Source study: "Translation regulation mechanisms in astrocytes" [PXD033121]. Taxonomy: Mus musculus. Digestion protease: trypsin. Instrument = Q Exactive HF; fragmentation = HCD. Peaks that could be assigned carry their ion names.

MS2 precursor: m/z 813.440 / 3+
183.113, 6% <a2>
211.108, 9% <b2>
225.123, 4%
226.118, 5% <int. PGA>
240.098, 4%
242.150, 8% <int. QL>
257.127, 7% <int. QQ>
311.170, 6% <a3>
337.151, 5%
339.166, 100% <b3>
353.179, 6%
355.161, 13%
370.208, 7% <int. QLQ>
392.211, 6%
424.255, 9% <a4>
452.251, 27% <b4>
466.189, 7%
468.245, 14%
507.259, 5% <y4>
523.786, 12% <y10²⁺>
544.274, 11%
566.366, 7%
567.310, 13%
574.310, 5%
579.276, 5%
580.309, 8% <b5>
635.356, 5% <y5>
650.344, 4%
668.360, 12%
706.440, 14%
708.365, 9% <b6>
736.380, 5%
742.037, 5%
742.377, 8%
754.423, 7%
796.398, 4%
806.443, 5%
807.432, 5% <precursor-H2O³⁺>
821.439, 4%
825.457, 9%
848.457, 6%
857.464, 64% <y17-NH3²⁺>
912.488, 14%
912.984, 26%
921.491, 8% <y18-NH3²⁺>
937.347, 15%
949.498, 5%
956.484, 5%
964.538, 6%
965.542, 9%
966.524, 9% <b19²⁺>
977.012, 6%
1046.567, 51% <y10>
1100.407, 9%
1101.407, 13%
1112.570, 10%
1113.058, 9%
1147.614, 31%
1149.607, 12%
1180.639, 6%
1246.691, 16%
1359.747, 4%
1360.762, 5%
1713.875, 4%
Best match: [Gln->pyro-Glu]-QVQLQQSGAELVKPGASVKLSC[Carbamidomethyl]K
Confidence: leaning, 65%
Runners-up: [Gln->pyro-Glu]-QVQLQQSGAELVKPGASVKISC[Carbamidomethyl]K [doubtful, 20%]
Observed mass: 2437.298 Da